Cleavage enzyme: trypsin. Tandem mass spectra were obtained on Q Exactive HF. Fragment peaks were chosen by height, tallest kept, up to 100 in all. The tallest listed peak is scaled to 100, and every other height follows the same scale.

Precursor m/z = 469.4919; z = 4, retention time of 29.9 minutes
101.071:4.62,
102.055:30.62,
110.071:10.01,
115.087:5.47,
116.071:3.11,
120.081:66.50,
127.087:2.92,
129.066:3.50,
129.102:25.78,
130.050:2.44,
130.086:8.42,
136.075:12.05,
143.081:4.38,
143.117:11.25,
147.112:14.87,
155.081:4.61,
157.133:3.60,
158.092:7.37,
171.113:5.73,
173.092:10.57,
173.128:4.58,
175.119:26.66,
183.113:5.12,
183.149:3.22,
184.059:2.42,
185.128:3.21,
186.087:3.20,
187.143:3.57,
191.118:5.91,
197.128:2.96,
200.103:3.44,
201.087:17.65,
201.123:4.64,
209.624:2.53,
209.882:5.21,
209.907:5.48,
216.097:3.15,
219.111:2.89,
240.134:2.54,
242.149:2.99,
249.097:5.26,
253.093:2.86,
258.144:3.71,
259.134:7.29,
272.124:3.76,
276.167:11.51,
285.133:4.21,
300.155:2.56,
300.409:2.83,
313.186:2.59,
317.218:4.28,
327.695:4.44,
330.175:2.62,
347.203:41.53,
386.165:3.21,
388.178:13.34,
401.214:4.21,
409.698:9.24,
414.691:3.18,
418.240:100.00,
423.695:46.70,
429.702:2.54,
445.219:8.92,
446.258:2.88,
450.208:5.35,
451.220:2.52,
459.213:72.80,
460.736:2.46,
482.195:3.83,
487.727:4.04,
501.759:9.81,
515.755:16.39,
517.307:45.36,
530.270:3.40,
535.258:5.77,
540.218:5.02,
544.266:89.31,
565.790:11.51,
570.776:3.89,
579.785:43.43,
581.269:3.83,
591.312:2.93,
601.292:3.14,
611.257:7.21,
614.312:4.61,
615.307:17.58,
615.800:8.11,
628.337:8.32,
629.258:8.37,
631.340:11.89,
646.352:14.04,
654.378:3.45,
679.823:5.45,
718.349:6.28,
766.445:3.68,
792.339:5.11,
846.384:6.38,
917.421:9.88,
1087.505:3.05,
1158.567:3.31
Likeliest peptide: AGTHDVHGAALGAAEVAATR (confidence 99%)
PTMs: none; Elemental formula: C78H127N27O27; Calculated mass: 1873.9395 Da; Precursor mass error: -0.5 ppm; Cleavages seen: 15 of 19; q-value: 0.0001; Measured neutral mass: 1873.938 Da; Residues whose order the peaks leave open: A1-G2, T3-D5, H7-G8
Fragment matches: y4 (418.240); b12++ (544.266); b10++ (459.213); b9++ (423.695); y5 (517.307); b13++ (579.785); y3 (347.203); Imm-E (102.055); y1 (175.119); internal-AE (201.087); b14++ (615.307); b11++ (515.755); y6 (646.352); b8++ (388.178); y2 (276.167); internal-LG-CO (143.117); internal-AT (173.092); Imm-H (110.071); b10 (917.421); y6-H2O (628.337); y1-NH3 (158.092); b9 (846.384); b12-H2O++ (535.258); internal-LG (171.113); internal-AA-CO (115.087); b15++ (679.823); b10-H2O++ (450.208); a2 (101.071); internal-AT-H2O (155.081); internal-AA (143.081); y4-NH3 (401.214); b13-H2O++ (570.776); b5 (482.195); b6 (581.269); internal-AAE (272.124); internal-AL-CO (157.133); b2 (129.066); internal-GAA (200.103); b13 (1158.567); internal-AL (185.128); b9-H2O++ (414.691); internal-ALG (242.149); internal-HD (253.093); y3-NH3 (330.175); internal-GAAL (313.186); internal-AEV (300.155); y4++ (209.624)